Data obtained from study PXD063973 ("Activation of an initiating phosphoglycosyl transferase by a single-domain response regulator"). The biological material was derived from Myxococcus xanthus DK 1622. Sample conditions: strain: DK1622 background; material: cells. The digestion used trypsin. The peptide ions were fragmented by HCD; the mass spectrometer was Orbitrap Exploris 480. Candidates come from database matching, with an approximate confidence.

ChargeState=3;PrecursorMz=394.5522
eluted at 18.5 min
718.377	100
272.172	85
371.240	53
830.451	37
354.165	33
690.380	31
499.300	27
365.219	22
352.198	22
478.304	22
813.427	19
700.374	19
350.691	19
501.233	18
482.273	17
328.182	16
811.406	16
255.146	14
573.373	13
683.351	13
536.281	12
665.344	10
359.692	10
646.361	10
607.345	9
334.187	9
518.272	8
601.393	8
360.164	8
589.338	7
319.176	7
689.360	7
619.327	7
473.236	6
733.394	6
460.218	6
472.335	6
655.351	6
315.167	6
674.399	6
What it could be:
  LTHPSFQVPR [99%]
Calculated mass: 1180.6353 Da; Organism: Myxococcus xanthus; Order taken from the database: L1-H3, P9-R10
Annotation:
mz,ion
255.146,y2-NH3
272.172,y2
334.187,b3-H2O
352.198,b3
371.240,y3
460.218,internal-PSFQ
482.273,y4-NH3
499.300,y4
518.272,b5-H2O
536.281,b5
646.361,y5
655.351,a6
665.344,b6-H2O
683.351,b6
733.394,y6
811.406,b7
813.427,y7-NH3
830.451,y7